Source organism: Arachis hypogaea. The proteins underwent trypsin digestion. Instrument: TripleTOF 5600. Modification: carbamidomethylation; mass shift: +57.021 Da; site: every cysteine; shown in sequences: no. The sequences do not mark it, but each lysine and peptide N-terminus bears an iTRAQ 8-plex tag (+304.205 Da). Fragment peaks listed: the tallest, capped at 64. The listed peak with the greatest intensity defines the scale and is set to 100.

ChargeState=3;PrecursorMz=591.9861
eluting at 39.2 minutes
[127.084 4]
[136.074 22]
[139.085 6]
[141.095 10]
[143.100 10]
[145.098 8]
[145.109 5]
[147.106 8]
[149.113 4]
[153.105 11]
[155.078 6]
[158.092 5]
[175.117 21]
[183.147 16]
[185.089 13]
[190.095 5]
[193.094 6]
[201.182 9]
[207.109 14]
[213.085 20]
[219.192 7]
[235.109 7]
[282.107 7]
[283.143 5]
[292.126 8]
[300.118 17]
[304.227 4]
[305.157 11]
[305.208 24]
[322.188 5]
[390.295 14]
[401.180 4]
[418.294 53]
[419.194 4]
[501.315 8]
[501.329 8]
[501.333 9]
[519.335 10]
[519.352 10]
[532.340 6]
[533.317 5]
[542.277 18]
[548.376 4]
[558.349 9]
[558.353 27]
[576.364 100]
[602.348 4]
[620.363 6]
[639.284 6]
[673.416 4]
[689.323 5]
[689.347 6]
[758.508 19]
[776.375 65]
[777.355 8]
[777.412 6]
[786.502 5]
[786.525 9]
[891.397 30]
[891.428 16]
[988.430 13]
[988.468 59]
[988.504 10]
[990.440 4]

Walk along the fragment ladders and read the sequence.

Charge 3+ and m/z 591.9861 put the neutral mass of the precursor at 1772.936 Da.

The y ladder begins at 19.018 (water plus a proton) and is read from the C-terminus:
y1 175.117: +156.099 = R
y2 322.188: +147.071 = F
y4 542.277: +220.089 = a gap consistent with G + Y
y5 689.347: +147.070 = F
y6 776.375: +87.028 = S
y7 891.397: +115.022 = D
y8 988.468: +97.071 = P
From: last y ion; to: whole peptide (MH+); difference: 785.48 = a stretch that the mass alone does not identify

Stepping through the b ions from the N-terminus, beginning from a proton (1.007):
b1 418.294: +417.287 = L/I with the terminal +304.21
b2 519.352: +101.058 = T
b3 576.364: +57.012 = G
b4 673.416: +97.052 = P
b5 786.502: +113.086 = L/I

What the steps support is LTGPLPDSF[220.089 Da]FR; they leave the rest open. Read L as L or I.

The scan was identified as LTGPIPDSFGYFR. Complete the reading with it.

The gap of 220.089 is GY, calculated 220.085.
The whole peptide comes to 1772.940 Da, against 1772.936 measured.

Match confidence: very high, 99%
Peak identities:
* 136.074 = imm Y
* 158.092 = y1-NH3
* 175.117 = y1
* 213.085 = internal-PD
* 235.109 = internal-SF
* 282.107 = internal-PDS-H2O
* 300.118 = internal-PDS
* 305.157 = y2-NH3
* 322.188 = y2
* 390.295 = a1
* 418.294 = b1
* 501.333 = b2-H2O
* 519.352 = b2
* 542.277 = y4
* 548.376 = a3
* 558.353 = b3-H2O
* 576.364 = b3
* 673.416 = b4
* 689.347 = y5
* 758.508 = a5
* 776.375 = y6
* 786.502 = b5
* 891.397 = y7
* 988.468 = y8